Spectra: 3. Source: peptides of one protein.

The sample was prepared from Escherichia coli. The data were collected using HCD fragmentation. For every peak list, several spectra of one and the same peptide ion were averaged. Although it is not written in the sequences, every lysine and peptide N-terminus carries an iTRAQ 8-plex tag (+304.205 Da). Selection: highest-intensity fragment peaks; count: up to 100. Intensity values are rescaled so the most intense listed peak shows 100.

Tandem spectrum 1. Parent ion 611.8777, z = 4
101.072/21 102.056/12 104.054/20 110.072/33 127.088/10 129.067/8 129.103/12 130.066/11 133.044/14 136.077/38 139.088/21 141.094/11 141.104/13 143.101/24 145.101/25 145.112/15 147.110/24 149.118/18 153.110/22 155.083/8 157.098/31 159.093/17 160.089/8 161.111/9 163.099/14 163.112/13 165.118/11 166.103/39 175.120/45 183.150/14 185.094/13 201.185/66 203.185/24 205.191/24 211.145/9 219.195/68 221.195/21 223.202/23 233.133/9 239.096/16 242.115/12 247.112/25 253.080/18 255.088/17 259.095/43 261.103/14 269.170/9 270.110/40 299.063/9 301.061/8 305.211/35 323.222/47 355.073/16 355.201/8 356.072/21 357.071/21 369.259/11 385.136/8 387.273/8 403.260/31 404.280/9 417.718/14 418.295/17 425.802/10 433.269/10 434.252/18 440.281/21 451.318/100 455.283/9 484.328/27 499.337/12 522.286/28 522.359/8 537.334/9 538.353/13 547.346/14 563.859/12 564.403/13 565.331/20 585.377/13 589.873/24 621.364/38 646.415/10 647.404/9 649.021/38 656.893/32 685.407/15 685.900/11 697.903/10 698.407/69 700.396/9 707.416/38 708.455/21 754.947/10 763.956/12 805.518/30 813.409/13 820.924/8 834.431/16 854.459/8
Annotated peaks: 451.318 is y(1) +K | 564.403 is y(2) +L | 708.455 is y(4) +SG | 805.518 is y(5) +P | 403.260 is y(5)++ | 369.259 is b(1)++ +K | 425.802 is b(2)++ +L | 499.337 is b(3)++ +F | 563.859 is b(4)++ +E | 621.364 is b(5)++ +D | 656.893 is b(6)++ +A | 707.416 is b(7)++ +T | 763.956 is b(8)++ +L | 698.407 is b(7)-H2O++ | 754.947 is b(8)-H2O++ | 242.115 is int. PSG | 355.201 is int. IPSG | 102.056 is imm E | 305.211 is intact tag
Rank 1: KLFEDATLIPSGLK (0.99)

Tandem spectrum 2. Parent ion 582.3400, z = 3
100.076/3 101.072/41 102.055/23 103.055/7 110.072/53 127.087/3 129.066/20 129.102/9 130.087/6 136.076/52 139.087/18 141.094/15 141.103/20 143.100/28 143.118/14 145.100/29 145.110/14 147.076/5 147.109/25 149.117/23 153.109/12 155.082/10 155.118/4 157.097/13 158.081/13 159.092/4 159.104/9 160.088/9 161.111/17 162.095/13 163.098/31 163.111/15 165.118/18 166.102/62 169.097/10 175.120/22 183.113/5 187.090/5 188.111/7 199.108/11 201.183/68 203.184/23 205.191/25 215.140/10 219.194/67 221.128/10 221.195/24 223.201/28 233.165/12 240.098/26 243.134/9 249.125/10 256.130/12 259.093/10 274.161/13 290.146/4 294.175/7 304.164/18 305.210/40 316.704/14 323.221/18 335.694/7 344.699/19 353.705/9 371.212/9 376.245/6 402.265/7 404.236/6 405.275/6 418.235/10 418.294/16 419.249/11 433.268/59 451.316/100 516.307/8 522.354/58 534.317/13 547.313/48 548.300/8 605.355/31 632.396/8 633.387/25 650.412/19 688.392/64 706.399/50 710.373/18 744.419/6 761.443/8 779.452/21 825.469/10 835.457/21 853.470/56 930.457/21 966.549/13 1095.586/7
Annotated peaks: 451.316 is y(1) +K | 522.354 is y(2) +A | 650.412 is y(3) +Q | 779.452 is y(4) +E | 433.268 is b(1) +Q | 534.317 is b(2) +T | 605.355 is b(3) +A | 706.399 is b(4) +T | 853.470 is b(5) +F | 966.549 is b(6) +I | 1095.586 is b(7) +E | 632.396 is y(3)-H2O | 633.387 is y(3)-NH3 | 761.443 is y(4)-H2O | 516.307 is b(2)-H2O | 688.392 is b(4)-H2O | 835.457 is b(5)-H2O | 405.275 is a(1) | 825.469 is a(5) | 101.072 is imm Q | 102.055 is imm E | 305.210 is intact tag
Rank 1: QTATFIEQAK (0.99)

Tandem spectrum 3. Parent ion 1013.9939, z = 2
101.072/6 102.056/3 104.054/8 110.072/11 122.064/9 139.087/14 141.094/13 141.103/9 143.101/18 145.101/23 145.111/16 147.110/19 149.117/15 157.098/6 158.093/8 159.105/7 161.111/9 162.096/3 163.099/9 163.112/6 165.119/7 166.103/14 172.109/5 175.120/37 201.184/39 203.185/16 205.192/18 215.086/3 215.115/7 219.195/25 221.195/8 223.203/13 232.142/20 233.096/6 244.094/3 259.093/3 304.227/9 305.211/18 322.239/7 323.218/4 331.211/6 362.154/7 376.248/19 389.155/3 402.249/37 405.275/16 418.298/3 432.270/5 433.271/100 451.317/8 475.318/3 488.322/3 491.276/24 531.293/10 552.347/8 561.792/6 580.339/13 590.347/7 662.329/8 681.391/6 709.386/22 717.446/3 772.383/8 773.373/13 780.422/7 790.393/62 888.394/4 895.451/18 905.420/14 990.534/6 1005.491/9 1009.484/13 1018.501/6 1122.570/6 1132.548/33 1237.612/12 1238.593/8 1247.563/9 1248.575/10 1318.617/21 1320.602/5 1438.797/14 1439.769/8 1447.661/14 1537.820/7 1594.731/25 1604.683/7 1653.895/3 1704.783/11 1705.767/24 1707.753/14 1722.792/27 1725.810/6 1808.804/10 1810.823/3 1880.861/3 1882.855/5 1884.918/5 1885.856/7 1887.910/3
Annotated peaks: 175.120 is y(1) +R | 232.142 is y(2) +G | 331.211 is y(3) +V | 402.249 is y(4) +A | 531.293 is y(5) +E | 662.329 is y(6) +M | 790.393 is y(7) +Q | 905.420 is y(8) +D | 1018.501 is y(9) +I | 1132.548 is y(10) +N | 1247.563 is y(11) +D | 1318.617 is y(12) +A | 1447.661 is y(13) +E | 1594.731 is y(14) +F | 433.271 is b(1) +Q | 580.339 is b(2) +F | 709.386 is b(3) +E | 780.422 is b(4) +A | 895.451 is b(5) +D | 1009.484 is b(6) +N | 1122.570 is b(7) +I | 1237.612 is b(8) +D | 158.093 is y(1)-NH3 | 215.115 is y(2)-NH3 | 772.383 is y(7)-H2O | 773.373 is y(7)-NH3 | 888.394 is y(8)-NH3 | 405.275 is a(1) | 552.347 is a(2) | 681.391 is a(3) | 1005.491 is parent-NH3++ | 157.098 is int. VG | 244.094 is int. DQ | 389.155 is int. QME | 101.072 is imm Q | 102.056 is imm E | 104.054 is imm M | 305.211 is intact tag | 1248.575 is y(11) isotope
Rank 1: QFEADNIDQMEAVGR (0.99)

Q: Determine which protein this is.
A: Stress response kinase A (srkA, P0C0K3).

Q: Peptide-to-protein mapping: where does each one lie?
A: QFEADNIDQMEAVGR (113-127), KLFEDATLIPSGLK (158-171), QTATFIEQAK (306-315).

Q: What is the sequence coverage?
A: Covered: 39 of 328 residues = 12%.